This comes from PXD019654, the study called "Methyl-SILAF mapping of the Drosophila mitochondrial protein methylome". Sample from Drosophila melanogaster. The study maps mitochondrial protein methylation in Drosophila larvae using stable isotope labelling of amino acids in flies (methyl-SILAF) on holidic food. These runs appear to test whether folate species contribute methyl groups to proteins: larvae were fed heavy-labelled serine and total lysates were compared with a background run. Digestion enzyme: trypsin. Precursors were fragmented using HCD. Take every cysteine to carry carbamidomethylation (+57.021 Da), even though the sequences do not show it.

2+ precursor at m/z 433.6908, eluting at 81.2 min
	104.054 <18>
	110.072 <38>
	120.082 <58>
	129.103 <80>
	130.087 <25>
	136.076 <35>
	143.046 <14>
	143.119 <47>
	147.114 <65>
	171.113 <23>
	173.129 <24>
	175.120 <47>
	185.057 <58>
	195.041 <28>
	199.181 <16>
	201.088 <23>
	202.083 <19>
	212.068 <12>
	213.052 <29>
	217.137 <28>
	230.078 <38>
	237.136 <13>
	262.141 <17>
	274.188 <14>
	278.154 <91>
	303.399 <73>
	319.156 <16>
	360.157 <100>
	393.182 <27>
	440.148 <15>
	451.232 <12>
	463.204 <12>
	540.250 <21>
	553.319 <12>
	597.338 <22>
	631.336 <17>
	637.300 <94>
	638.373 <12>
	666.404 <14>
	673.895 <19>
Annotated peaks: 147.114 -> y1, 278.154 -> y2, 393.182 -> y3, 540.250 -> y4, 637.300 -> y5, 319.156 -> y5 2+, 230.078 -> b2, 129.103 -> y1-H2O, 130.087 -> y1-NH3, 212.068 -> b2-H2O, 213.052 -> b2-NH3, 202.083 -> a2, 360.157 -> internal PFD, 104.054 -> M immonium, 120.082 -> F immonium
Rank 1: DNPFDMK, probability 99%
Bonds covered: 5 of 6
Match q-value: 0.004
Cleavage: one end was not made by the enzyme
Order taken from the database: D1-N2